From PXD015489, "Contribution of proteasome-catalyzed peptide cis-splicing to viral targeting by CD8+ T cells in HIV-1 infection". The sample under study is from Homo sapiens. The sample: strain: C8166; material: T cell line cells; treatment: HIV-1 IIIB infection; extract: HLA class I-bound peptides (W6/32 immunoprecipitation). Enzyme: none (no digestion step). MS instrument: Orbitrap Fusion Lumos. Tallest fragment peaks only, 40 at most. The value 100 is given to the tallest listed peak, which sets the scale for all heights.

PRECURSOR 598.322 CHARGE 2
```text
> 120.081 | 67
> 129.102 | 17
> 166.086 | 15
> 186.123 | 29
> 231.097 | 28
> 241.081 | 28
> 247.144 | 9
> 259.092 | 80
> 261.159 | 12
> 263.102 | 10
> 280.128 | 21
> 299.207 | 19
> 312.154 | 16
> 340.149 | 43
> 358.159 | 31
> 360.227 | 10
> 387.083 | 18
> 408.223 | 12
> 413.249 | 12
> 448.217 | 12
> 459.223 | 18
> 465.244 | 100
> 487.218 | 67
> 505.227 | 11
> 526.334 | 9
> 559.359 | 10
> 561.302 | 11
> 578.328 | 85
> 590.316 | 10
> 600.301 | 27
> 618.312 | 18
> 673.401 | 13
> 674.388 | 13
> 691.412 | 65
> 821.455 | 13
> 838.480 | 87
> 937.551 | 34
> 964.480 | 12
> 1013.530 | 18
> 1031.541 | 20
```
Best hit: EEVFLIGKNF
Assignment confidence: secure
PTMs: none
Elemental formula: C57H86N12O16
Theoretical neutral mass: 1194.6285 Da
Bond coverage: 8 of 9
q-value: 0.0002
Protein: Nuclear factor of activated T-cells 5 (NFAT5, O94916)
Neutral mass: 1194.629 Da
Stretches of unproven order: none
Ion assignments:
166.086  y1
280.128  y2
408.223  y3
465.244  y4
578.328  y5
691.412  y6
838.480  y7
937.551  y8
259.092  b2
358.159  b3
505.227  b4
618.312  b5
263.102  y2-NH3
448.217  y4-NH3
561.302  y5-NH3
674.388  y6-NH3
821.455  y7-NH3
241.081  b2-H2O
340.149  b3-H2O
487.218  b4-H2O
600.301  b5-H2O
1013.530  b9-NH3
231.097  a2
590.316  a5
186.123  internal GK
247.144  internal VF
261.159  internal FL
299.207  internal IGK
360.227  internal VFL
413.249  internal IGKN
120.081  immonium F